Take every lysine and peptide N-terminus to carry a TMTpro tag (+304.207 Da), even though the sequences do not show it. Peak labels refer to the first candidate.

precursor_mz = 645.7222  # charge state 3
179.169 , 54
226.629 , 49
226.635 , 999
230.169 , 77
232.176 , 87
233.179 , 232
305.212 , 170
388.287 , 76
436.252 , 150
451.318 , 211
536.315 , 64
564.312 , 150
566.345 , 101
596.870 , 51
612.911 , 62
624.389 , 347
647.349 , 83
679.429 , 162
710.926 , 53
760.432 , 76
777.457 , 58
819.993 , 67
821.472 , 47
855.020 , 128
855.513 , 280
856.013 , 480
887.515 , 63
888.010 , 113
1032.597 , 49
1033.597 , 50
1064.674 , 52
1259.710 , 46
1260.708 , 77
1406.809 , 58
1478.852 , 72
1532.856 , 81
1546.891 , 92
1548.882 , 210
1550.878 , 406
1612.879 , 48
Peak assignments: 451.318 y(1), 566.345 y(2), 679.429 y(3), 612.911 y(5)^2, 436.252 b(1), 564.312 b(2), 647.349 b(3)-CH4SO, 760.432 b(4)-CH4SO, 536.315 a(2), 624.389 p-CH4SO^3, 305.212 tag ion
Peptide candidates:
#1 MQM(ox)LKLDK (0.99)
Modified residues: oxidation on M3 | Molecular formula: C67[13C]21H154N14[15N]6O22S2 | Calculated mass: 1934.1515 Da | Mass error: -3.5 ppm | Backbone bonds with an ion: 6 of 7 | Neutral mass: 1934.145 Da

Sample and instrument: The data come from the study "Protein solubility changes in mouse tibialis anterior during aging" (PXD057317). Sampled organism(s): Mus musculus. Sample details: material: tibialis anterior muscle; fraction: 30. Proteins were cut into peptides with trypsin. Precursors were fragmented using HCD; instrument: Orbitrap Exploris 480.